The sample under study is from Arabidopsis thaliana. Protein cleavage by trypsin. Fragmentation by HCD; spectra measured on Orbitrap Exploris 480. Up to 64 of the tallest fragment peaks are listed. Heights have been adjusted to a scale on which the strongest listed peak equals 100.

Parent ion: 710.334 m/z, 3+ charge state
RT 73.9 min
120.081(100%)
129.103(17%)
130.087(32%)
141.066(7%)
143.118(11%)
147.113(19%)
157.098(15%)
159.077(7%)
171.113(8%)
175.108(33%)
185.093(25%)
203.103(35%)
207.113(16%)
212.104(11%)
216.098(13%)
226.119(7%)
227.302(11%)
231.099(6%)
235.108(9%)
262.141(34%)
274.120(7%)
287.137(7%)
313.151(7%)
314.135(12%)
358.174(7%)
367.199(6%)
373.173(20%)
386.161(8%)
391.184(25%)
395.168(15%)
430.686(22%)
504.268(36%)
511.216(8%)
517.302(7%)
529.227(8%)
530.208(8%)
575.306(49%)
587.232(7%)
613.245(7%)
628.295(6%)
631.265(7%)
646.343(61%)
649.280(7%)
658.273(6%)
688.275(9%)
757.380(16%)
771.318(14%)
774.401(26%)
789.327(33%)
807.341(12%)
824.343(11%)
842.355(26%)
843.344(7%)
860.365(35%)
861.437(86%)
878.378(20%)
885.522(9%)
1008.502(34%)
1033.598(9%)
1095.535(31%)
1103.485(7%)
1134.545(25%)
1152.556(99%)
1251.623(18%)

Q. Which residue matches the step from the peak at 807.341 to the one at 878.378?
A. Measured gap 71.037 versus residue mass 71.037: a match to alanine (A).

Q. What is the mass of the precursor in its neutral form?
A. Multiplying (m/z − 1.00728) by 3 gives a neutral mass of 2127.980 Da.

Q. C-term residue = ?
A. K, lysine.

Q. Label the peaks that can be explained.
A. [(120.081, "imm. F"), (129.103, "y1-H2O"), (130.087, "y1-NH3"), (141.066, "internal TG-H2O"), (143.118, "internal AV-CO"), (147.113, "y1"), (157.098, "internal VG"), (159.077, "internal TG"), (171.113, "internal AV"), (175.108, "a2"), (185.093, "b2-H2O"), (203.103, "b2"), (207.113, "internal SF-CO"), (216.098, "internal SQ"), (231.099, "internal TE"), (235.108, "internal SF"), (262.141, "y2"), (287.137, "internal SQA"), (314.135, "b3-H2O"), (358.174, "internal SQAA"), (373.173, "y3-H2O"), (391.184, "y3"), (504.268, "y4"), (530.208, "b5-H2O"), (575.306, "y5"), (631.265, "b6-H2O"), (646.343, "y6"), (688.275, "b7-H2O"), (757.380, "y7-NH3"), (774.401, "y7"), (789.327, "b8-H2O"), (807.341, "b8"), (860.365, "b9-H2O"), (861.437, "y8"), (878.378, "b9"), (1008.502, "y9"), (1095.535, "y10"), (1103.485, "b12-H2O"), (1134.545, "y11-H2O"), (1152.556, "y11"), (1251.623, "y12")]

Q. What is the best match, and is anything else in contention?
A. {"TTESETGTAVGSFSQAALEDK": "99%"}

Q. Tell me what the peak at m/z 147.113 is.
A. You are looking at y1 at m/z 147.113, which corresponds to the last residue (K), charge 1+.

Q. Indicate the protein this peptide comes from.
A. Emb|CAB41546.1| (Q9FKR4), residues 240 to 260; it is shared, with other genes numbering 4.